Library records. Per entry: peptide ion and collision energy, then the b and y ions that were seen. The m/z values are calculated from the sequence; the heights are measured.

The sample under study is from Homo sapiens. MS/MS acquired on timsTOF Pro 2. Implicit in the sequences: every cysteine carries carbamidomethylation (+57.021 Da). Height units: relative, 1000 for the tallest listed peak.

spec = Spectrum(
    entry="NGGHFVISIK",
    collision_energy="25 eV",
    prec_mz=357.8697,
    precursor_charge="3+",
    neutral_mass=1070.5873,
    msms={
    347.229: (1000, "y3"),
    366.152: (416, "b4"),
    460.313: (391, "y4"),
    513.220: (801, "b5"),
    559.381: (621, "y5"),
    706.450: (627, "y6"),
    900.530: (298, "y8")
}
)

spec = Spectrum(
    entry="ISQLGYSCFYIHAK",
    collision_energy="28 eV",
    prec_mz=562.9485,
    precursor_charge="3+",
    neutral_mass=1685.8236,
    msms={
    329.182: (674, "b3"),
    355.209: (512, "y3"),
    442.266: (668, "b4"),
    468.293: (779, "y4"),
    499.287: (366, "b5"),
    513.247: (773, "y8^2+"),
    594.779: (488, "y9^2+"),
    623.290: (500, "y10^2+"),
    631.356: (843, "y5"),
    679.832: (1000, "y11^2+"),
    735.348: (570, "b12^2+"),
    743.861: (715, "y12^2+"),
    778.425: (465, "y6"),
    787.377: (750, "y13^2+"),
    938.455: (256, "y7"),
    1025.487: (233, "y8"),
    1188.551: (488, "y9"),
    1245.572: (610, "y10")
}
)

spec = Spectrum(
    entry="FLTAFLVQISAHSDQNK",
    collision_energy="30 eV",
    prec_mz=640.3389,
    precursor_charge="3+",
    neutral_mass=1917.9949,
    msms={
    261.156: (448, "y2"),
    261.160: (67, "b2"),
    362.207: (1000, "b3"),
    433.245: (507, "b4"),
    500.246: (978, "y9^2+"),
    564.276: (500, "y10^2+"),
    591.273: (597, "y5"),
    613.810: (687, "y11^2+"),
    670.352: (798, "y12^2+"),
    743.886: (702, "y13^2+"),
    799.369: (291, "y7"),
    829.928: (507, "y15^2+"),
    829.930: (433, "b15^2+"),
    886.401: (358, "y8"),
    886.471: (776, "y16^2+"),
    886.952: (754, "b16^2+"),
    999.485: (754, "y9")
}
)

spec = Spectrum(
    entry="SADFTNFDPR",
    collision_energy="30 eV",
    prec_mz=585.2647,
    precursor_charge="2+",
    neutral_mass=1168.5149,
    msms={
    272.172: (1000, "y2"),
    274.103: (656, "b3"),
    387.199: (369, "y3"),
    421.172: (502, "b4"),
    522.219: (621, "b5"),
    534.267: (584, "y4"),
    648.310: (723, "y5"),
    749.358: (928, "y6"),
    783.331: (359, "b7"),
    896.426: (523, "y7"),
    1011.453: (431, "y8"),
    1082.490: (174, "y9")
}
)

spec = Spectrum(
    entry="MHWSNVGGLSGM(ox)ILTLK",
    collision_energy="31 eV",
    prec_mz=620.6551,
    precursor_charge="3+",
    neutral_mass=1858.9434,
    msms={
    361.245: (595, "y3"),
    378.168: (899, "b6^2+"),
    455.186: (256, "b3"),
    496.296: (708, "y9^2+"),
    524.807: (1000, "y10^2+"),
    656.261: (322, "b5"),
    734.448: (720, "y6"),
    755.329: (458, "b6"),
    791.470: (452, "y7"),
    812.351: (506, "b7"),
    869.372: (643, "b8"),
    878.502: (357, "y8"),
    982.456: (500, "b9"),
    1048.607: (393, "y10"),
    1105.629: (488, "y11"),
    1273.545: (286, "b12")
}
)

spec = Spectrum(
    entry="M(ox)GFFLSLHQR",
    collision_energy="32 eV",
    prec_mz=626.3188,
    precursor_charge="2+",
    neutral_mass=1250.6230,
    msms={
    205.064: (508, "b2"),
    303.178: (480, "y2"),
    352.133: (89, "b3"),
    440.236: (423, "y3"),
    499.201: (447, "b4"),
    553.320: (626, "y4"),
    612.285: (431, "b5"),
    640.353: (1000, "y5"),
    699.317: (264, "b6"),
    753.437: (256, "y6"),
    900.505: (406, "y7"),
    949.460: (211, "b8"),
    1047.573: (203, "y8"),
    1077.519: (329, "b9"),
    1104.595: (272, "y9")
}
)

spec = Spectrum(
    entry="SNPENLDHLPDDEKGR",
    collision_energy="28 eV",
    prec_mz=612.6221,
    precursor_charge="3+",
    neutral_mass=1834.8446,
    msms={
    302.656: (1000, "y5^2+"),
    360.235: (722, "y3"),
    428.178: (437, "b4"),
    542.221: (543, "b5"),
    591.281: (742, "y10^2+"),
    604.305: (510, "y5"),
    647.823: (384, "y11^2+"),
    704.844: (881, "y12^2+"),
    769.366: (874, "y13^2+"),
    816.385: (821, "y7"),
    817.892: (537, "y14^2+"),
    929.469: (245, "y8"),
    1020.474: (185, "b9"),
    1181.555: (212, "y10"),
    1347.581: (139, "b12")
}
)

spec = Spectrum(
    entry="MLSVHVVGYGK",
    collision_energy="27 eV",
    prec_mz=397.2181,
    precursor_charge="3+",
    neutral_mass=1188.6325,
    msms={
    367.198: (605, "y3"),
    380.211: (366, "y7^2+"),
    424.219: (1000, "y4"),
    523.287: (225, "y5"),
    529.803: (887, "y10^2+"),
    568.291: (345, "b5"),
    622.356: (641, "y6"),
    759.415: (423, "y7"),
    858.483: (796, "y8"),
    945.515: (641, "y9")
}
)